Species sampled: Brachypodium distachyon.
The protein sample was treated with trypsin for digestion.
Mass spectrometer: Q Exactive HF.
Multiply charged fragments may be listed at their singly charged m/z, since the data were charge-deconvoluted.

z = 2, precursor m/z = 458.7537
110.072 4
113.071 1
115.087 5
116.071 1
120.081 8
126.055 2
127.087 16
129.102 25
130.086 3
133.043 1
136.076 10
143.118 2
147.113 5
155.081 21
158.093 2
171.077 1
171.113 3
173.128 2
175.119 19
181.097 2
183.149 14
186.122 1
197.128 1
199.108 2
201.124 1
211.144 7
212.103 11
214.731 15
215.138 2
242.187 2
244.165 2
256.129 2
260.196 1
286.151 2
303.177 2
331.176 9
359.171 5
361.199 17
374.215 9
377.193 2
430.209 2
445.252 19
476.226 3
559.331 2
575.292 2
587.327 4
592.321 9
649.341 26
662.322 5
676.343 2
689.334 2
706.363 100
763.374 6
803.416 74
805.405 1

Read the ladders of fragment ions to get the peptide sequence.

With m/z 458.7537 and charge 2+, the precursor has a neutral mass of 915.493 Da.

The y ions, taken from the C-terminus, build up from water plus a proton (19.018):
y1 175.119: +156.101 = R
y2 303.177: +128.058 = Q
y3 374.215: +71.038 = A
y4 445.252: +71.037 = A
y5 592.321: +147.069 = F
y6 649.341: +57.020 = G
y7 706.363: +57.022 = G
y8 803.416: +97.053 = P
MH+ - last y ion: 113.08 = L/I

The sequence assigned to this spectrum is LPGGFAAQR, and its computed mass is 915.493 Da. These steps cannot tell L from I.

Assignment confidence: near certain
Assignments:
120.08: imm(F)
127.09: int(PG-CO)
155.08: int(PG)
158.09: y1-NH3
175.12: y1
183.15: a2
211.14: b2
212.10: int(PGG)
286.15: y2-NH3
303.18: y2
359.17: int(PGGF)
374.22: y3
430.21: int(PGGFA)
445.25: y4
575.29: y5-NH3
592.32: y5
649.34: y6
689.33: y7-NH3
706.36: y7
803.42: y8